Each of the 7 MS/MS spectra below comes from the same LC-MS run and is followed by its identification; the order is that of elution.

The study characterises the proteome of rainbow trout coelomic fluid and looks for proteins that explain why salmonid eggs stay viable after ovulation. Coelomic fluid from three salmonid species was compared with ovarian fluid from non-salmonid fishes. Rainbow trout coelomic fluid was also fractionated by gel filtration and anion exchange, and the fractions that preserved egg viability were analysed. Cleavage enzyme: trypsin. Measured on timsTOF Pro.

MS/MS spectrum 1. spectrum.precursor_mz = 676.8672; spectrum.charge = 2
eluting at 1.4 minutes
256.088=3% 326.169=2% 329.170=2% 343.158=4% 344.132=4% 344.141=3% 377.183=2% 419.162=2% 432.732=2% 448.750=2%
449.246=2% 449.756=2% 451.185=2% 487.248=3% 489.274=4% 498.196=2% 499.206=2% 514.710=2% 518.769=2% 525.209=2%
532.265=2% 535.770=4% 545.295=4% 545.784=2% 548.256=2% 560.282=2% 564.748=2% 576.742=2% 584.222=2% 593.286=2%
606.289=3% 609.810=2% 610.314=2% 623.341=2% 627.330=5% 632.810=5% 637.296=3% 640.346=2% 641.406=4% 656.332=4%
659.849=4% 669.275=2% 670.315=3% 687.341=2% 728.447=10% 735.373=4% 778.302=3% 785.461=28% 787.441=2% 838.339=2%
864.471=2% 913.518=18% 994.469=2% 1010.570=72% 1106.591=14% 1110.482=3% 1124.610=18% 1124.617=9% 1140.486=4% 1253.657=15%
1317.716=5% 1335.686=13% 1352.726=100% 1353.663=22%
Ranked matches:
- VENPQGSQRPLK [high, 99%]
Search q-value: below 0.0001
Fragment assignments: y5 641.406; y7 785.461; y8 913.518; y9 1010.570; y10 1124.617; y11 1253.657; y11 2+ 627.330; b3 343.158; y8-NH3 2+ 448.750; y10-H2O 1106.591; prec 1352.726

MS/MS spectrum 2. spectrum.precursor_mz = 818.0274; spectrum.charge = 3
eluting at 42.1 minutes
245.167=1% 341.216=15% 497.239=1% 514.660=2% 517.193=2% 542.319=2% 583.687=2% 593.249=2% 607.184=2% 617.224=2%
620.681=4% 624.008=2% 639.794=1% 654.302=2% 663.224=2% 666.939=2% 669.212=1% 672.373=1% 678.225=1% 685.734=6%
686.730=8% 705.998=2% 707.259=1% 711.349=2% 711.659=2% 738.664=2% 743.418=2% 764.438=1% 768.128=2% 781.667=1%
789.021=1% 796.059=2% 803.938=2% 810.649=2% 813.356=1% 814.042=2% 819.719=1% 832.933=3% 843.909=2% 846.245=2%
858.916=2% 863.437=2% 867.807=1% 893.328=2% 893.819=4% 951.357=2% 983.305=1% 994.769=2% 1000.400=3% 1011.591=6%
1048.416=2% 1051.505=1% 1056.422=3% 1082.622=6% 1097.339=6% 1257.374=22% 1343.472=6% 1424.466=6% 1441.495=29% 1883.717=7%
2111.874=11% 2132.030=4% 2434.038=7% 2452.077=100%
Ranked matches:
- C[+57.0215]C[+57.0215]HNGC[+57.0215]GHNC[+57.0215]IAPYTVPIPPK [fairly high, 90%]
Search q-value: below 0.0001
Fragment assignments: y3 341.216; y9 1011.591; y10 1082.622; y14 2+ 803.938; y19 2132.030; b7 846.245; b8 983.305; b9 1097.339; b10 1257.374; b11 2+ 685.734; b12 1441.495; b16 2+ 951.357; b18 2111.874; b18 2+ 1056.422; b10-NH3 2+ 620.681; b12-NH3 1424.466; b15-NH3 2+ 893.328; b16-H2O 1883.717; prec 2452.077

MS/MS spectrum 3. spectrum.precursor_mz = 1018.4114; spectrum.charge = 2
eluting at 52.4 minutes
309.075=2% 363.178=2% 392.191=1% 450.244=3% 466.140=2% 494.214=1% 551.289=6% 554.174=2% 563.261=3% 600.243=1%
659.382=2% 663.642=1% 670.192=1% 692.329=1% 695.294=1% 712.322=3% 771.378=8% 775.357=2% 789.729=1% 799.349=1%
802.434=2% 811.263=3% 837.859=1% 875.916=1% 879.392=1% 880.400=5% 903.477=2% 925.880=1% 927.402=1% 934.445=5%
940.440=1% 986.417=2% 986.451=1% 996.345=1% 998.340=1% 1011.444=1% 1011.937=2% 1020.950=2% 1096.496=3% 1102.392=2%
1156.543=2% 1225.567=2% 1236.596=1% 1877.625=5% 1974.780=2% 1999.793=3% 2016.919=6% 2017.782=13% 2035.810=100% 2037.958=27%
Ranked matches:
- C[+57.0215]M[+15.9949]ASSEEQYYGYTGAFR [fairly high, 90%]
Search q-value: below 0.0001
Fragment assignments: y4 450.244; y5 551.289; y7 771.378; y8 934.445; y10 1225.567; b4 466.140; b7 811.263; b9 1102.392; prec-CH4SO 2+ 986.417; prec 2035.810

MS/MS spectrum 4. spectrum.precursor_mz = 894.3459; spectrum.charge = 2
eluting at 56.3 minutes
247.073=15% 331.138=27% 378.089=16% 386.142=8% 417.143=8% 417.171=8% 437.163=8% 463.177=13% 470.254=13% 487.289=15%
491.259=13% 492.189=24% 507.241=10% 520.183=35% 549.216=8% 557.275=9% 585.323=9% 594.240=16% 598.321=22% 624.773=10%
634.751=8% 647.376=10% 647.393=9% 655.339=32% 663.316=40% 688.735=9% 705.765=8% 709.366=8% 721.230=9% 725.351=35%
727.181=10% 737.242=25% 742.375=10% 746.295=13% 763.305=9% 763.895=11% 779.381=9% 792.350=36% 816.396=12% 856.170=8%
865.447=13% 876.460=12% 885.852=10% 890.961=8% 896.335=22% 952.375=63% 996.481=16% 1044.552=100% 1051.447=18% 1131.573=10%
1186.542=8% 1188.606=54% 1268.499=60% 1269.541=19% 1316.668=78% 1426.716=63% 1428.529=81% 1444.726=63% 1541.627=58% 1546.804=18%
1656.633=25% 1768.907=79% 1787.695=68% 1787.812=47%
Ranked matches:
- MDLC[+57.0215]GC[+57.0215]VC[+57.0215]EDGWTGK [high, 99%]
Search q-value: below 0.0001
Fragment assignments: y4 491.259; y6 663.316; y7 792.350; y8 952.375; y9 1051.447; y11 1268.499; y11 2+ 634.751; y12 1428.529; y13 1541.627; y14 1656.633; b2 247.073; b4 520.183; b6 737.242; y12-H2O 2+ 705.765; a4 492.189; internal C[+57.0215]GC[+57.0215] 378.089

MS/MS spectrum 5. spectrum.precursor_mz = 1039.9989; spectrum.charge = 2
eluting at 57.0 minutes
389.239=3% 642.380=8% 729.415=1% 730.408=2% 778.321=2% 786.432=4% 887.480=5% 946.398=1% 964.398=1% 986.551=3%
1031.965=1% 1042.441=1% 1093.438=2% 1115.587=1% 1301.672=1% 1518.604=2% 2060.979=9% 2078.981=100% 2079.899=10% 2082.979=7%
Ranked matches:
- VDGSSSSGTWEVTGSPGVLEK [fairly high, 90%]
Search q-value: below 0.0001
Fragment assignments: y3 389.239; y6 642.380; y7 729.415; y8 786.432; y9 887.480; y10 986.551; y11 1115.587; y12 1301.672; b9 778.321; b10 964.398; b11 1093.438; b10-H2O 946.398; prec 2078.981

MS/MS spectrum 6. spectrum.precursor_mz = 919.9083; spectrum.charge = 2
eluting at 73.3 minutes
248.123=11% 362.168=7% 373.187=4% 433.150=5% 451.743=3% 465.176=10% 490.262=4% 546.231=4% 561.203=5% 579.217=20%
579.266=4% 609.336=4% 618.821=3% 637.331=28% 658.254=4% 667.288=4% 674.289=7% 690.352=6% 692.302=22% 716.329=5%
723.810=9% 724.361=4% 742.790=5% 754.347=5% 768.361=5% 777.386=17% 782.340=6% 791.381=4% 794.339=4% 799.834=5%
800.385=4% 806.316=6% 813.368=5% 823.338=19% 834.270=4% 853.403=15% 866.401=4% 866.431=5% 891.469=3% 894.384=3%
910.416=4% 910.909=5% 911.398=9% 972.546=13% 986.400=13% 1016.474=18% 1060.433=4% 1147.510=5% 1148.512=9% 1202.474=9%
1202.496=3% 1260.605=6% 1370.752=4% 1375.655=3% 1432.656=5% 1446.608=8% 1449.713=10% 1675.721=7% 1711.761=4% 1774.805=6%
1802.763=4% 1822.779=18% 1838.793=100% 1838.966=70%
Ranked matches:
- FKDFVSEYMLNGC[+57.0215]TQ [high, 99%]
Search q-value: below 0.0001
Fragment assignments: y2 248.123; y4 465.176; y5 579.217; y6 692.302; y7 823.338; y8 986.400; y10 1202.474; b5 637.331; b6 724.361; b7 853.403; b8 1016.474; b9 1147.510; b10 1260.605; b12 2+ 716.329; y5-H2O 561.203; y6-H2O 674.289; y7-NH3 806.316; b3-H2O 373.187; b14-NH3 1675.721; a5 609.336; prec-H2O 2+ 910.909; prec-NH3 2+ 911.398; prec 1838.793; internal DFV 362.168; internal NGC[+57.0215]T 433.150; internal KDFV 490.262

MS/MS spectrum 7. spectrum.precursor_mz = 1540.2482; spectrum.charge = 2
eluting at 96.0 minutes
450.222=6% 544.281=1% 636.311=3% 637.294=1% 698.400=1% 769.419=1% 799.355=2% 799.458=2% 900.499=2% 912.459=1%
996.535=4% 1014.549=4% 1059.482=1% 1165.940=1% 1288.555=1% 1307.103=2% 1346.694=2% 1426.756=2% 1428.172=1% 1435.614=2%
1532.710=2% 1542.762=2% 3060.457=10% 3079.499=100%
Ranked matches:
- ILQLTETTNPFSVTVFNDM[+15.9949]LYWSDTK [fairly high, 90%]
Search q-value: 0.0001
Fragment assignments: y4 450.222; y5 636.311; y6 799.355; y7 912.459; y8 1059.482; y10 1288.555; y11 1435.614; b6 698.400; b7 799.458; b8 900.499; b9 1014.549; b9-H2O 996.535; b13-H2O 1426.756; prec 3079.499